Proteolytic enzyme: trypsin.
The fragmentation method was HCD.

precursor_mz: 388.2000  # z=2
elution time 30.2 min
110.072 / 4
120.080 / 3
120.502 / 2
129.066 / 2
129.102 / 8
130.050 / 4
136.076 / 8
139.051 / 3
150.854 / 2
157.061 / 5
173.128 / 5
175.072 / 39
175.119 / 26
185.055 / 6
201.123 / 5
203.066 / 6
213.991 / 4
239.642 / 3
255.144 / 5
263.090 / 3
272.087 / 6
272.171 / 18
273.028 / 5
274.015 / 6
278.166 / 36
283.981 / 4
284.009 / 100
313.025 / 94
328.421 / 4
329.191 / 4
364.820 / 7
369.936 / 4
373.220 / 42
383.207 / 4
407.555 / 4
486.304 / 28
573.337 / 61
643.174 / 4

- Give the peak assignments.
  y1 (175.12) | y2 (272.17) | y3 (373.22) | y4 (486.30) | y5 (573.34) | b2 (203.07) | y2-NH3 (255.14) | y5-H2O²⁺ (278.17) | b2-H2O (185.06) | b3-H2O (272.09) | a2 (175.07) | int. SL-CO (173.13) | int. SL (201.12)

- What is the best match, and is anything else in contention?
  DSSLTPR (confidence 0.99)